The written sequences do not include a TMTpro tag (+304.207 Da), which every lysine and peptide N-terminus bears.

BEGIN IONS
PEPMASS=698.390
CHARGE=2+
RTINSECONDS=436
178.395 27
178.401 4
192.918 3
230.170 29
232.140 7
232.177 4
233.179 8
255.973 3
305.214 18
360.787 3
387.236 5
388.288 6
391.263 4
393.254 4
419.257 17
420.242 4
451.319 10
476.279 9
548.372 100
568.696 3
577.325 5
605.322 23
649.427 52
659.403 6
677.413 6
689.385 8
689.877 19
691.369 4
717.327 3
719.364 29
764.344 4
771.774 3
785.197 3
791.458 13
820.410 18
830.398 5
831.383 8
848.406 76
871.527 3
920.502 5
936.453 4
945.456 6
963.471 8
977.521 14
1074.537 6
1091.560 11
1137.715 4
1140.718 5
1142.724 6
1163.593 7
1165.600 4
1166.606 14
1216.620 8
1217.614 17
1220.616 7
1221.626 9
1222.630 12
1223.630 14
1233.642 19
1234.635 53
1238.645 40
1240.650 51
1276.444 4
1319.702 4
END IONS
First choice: NGENEPK (confidence 0.99)
PTMs: only the fixed ones
Chemical formula: C47[13C]14H100N12[15N]4O20
Explained intensity: 45%
Backbone bonds with an ion: 6 of 6
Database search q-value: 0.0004
Source protein: Protein SCD6 (SCD6, P45978)
Location: 171-177
Observed mass: 1394.765 Da
Order not fixed by the main ion series: none
Marked peaks: 451.319 [y1], 548.372 [y2], 677.413 [y3], 791.458 [y4], 920.502 [y5], 977.521 [y6], 419.257 [b1], 476.279 [b2], 605.322 [b3], 719.364 [b4], 848.406 [b5], 945.456 [b6], 659.403 [y3-H2O], 830.398 [b5-H2O], 831.383 [b5-NH3], 391.263 [a1], 577.325 [a3], 691.369 [a4], 820.410 [a5], 689.385 [parent-H2O^2], 689.877 [parent-NH3^2], 305.214 [whole tag]

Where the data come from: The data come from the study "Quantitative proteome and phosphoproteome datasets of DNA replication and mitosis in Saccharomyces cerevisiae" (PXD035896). This sample is of Saccharomyces cerevisiae origin. Sample conditions: strain: W303; material: cells; genotype: wild type; medium: YEPD (yeast extract, peptone, glucose); method: TMT isobaric labelling. Cleaved with trypsin. Method used for fragmentation: HCD.